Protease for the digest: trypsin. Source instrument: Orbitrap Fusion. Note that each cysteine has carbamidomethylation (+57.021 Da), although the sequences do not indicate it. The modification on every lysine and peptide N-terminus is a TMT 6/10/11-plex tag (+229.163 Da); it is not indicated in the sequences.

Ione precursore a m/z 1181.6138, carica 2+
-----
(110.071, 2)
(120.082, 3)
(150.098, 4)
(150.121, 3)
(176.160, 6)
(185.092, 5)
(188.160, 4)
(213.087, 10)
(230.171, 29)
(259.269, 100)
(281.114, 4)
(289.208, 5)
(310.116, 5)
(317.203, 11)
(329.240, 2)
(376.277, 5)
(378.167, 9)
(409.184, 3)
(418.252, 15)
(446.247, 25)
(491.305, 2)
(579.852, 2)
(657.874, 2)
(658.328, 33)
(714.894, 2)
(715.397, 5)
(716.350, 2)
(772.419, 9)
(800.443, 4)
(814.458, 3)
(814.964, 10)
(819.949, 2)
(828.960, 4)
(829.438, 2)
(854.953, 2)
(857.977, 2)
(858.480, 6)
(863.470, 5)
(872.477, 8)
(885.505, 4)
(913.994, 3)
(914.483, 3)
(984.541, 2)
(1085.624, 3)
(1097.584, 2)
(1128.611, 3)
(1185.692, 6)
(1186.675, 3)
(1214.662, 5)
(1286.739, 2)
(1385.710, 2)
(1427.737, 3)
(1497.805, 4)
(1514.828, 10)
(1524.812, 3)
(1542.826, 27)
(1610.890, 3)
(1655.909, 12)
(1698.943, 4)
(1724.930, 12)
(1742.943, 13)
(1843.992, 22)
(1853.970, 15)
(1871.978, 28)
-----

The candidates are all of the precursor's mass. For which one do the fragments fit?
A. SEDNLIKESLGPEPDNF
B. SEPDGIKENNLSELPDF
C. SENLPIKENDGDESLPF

B, i.e. SEPDGIKENNLSELPDF.

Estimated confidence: 0.99
Fragment matches: 658.328 -> b4+; 230.171 -> intact tag; 1871.978 -> b13+; 1542.826 -> b10+; 446.247 -> b2+; 1843.992 -> a13+; 1853.970 -> b13-H2O+; 418.252 -> a2+; 1742.943 -> b12+; 1724.930 -> b12-H2O+; 1655.909 -> b11+; 317.203 -> b1+; 213.087 -> int PD; 1514.828 -> a10+; 378.167 -> y3+; 1185.692 -> b7+; 185.092 -> int PD-CO; 289.208 -> a1+; 715.397 -> int KENN; 281.114 -> y2+; 1524.812 -> b10-H2O+; 120.082 -> imm F; 714.894 -> b9++; 657.874 -> b8++; 819.949 -> b11-NH3++